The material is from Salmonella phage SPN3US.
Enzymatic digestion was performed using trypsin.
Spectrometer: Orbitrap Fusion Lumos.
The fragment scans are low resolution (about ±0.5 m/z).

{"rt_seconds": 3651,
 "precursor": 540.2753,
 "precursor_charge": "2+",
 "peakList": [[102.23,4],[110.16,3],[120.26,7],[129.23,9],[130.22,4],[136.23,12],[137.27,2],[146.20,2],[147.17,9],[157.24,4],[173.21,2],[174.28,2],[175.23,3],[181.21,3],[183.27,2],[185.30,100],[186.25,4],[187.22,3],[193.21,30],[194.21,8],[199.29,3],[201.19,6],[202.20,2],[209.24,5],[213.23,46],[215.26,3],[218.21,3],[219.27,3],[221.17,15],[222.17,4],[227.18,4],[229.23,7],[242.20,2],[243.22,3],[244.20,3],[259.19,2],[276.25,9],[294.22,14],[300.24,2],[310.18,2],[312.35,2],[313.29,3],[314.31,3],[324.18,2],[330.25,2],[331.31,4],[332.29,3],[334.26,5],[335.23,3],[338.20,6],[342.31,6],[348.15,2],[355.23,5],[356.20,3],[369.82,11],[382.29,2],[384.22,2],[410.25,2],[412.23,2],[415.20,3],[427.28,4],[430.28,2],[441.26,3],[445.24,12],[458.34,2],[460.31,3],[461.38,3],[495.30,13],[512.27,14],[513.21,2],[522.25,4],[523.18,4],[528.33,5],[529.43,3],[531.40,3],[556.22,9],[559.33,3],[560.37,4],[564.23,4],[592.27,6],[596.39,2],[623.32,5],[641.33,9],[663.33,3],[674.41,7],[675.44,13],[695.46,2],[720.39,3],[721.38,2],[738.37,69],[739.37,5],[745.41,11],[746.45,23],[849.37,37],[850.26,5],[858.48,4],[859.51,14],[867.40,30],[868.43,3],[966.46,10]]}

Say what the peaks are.
a2 (185.30); y5 (738.37); b2 (213.23); y6-H2O (849.37); y6 (867.40); y3 (512.27); y2 (294.22); y3-NH3 (495.30); y5²⁺ (369.82); y7 (966.46); y1 (147.17); y2-H2O (276.25); y4 (641.33); b3 (342.31); y5 isotope (739.37); y4-H2O (623.32); y6-H2O isotope (850.26); y6 isotope (868.43); y5-H2O (720.39); b3-H2O (324.18); y3 isotope (513.21)

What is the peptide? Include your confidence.
LVEPEW(+31.99)FK
How sure: strong, 90%

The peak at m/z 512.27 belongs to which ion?
The peak at m/z 512.27 is y3: the last 3 residues (WFK), charge 1+.

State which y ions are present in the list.
y1, y2, y3, y4, y5, y6 and y7.

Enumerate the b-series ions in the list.
b2 and b3.